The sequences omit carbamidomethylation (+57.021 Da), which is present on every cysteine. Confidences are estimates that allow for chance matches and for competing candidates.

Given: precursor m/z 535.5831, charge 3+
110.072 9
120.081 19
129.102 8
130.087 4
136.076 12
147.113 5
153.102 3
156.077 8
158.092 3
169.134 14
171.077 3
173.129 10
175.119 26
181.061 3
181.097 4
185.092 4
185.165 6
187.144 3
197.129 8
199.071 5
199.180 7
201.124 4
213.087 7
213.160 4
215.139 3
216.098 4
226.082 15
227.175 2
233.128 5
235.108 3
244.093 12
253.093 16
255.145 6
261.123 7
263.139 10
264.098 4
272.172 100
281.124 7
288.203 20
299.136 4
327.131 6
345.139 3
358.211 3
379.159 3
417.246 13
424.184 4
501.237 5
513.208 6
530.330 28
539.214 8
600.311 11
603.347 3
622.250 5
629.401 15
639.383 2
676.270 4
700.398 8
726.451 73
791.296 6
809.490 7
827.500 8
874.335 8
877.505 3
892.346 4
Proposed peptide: DHPYYDTIVNDPR
P(correct): 0.99
Could also be: none in contention
Modified residues: none
Precursor error: +0.5 ppm
Bond coverage: 9 of 12
Order taken from the database: D1-H2, P3-Y4, N10-D11
Fragment annotation: 175.119 y1; 272.172 y2; 501.237 y4; 600.311 y5; 253.093 b2; 513.208 b4; 676.270 b5; 791.296 b6; 892.346 b7; 158.092 y1-NH3; 255.145 y2-NH3; 874.335 b7-H2O; 327.131 int NDP; 424.184 int PYY; 539.214 int PYYD; 110.072 imm H; 136.076 imm Y

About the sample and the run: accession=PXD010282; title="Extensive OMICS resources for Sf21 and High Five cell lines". Species listed for the study: Spodoptera frugiperda and Trichoplusia ni. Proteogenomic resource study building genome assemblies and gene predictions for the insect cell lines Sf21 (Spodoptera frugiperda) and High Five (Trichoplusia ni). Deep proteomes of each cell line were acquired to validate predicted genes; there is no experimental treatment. Proteolysis: trypsin. Fragment m/z values are singly charged equivalents where a charge could be assigned, and as recorded otherwise.